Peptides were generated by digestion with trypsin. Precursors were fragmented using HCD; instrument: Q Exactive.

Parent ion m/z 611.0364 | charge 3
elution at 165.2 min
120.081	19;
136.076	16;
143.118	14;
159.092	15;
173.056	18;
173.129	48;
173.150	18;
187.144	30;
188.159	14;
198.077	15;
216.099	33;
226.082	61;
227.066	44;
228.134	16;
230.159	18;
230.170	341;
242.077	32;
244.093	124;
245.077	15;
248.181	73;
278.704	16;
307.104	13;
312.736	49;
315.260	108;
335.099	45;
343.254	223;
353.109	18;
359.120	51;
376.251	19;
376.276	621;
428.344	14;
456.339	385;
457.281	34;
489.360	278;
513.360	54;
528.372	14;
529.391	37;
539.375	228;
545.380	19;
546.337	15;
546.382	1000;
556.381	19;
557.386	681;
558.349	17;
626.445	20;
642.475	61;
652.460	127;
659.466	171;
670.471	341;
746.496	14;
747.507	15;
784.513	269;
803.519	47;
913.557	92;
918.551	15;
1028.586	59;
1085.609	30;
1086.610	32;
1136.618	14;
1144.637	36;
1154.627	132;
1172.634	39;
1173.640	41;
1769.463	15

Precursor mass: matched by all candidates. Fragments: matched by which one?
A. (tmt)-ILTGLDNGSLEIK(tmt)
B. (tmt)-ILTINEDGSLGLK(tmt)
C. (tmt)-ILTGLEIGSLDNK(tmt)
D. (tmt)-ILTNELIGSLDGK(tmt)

Answer: B ((tmt)-ILTINEDGSLGLK(tmt)).

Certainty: confident, 99%
Annotation:
m/z 173.056: int(DG)
m/z 216.099: int(NE-CO)
m/z 226.082: int(NE-H2O)
m/z 227.066: int(ED-H2O)
m/z 228.134: int(IN)
m/z 230.170: tag ion
m/z 244.093: int(NE)
m/z 245.077: int(ED)
m/z 315.260: a1
m/z 343.254: b1
m/z 359.120: int(NED)
m/z 376.276: y1
m/z 428.344: a2
m/z 456.339: b2
m/z 489.360: y2
m/z 528.372: y3-H2O
m/z 529.391: a3
m/z 539.375: b3-H2O
m/z 546.382: y3
m/z 557.386: b3
m/z 642.475: a4
m/z 652.460: b4-H2O
m/z 659.466: y4
m/z 670.471: b4
m/z 746.496: y5
m/z 784.513: b5
m/z 803.519: y6
m/z 913.557: b6
m/z 918.551: y7
m/z 1028.586: b7
m/z 1085.609: b8
m/z 1086.610: b8 M+1
m/z 1144.637: a9
m/z 1154.627: b9-H2O
m/z 1172.634: b9
m/z 1173.640: b9 M+1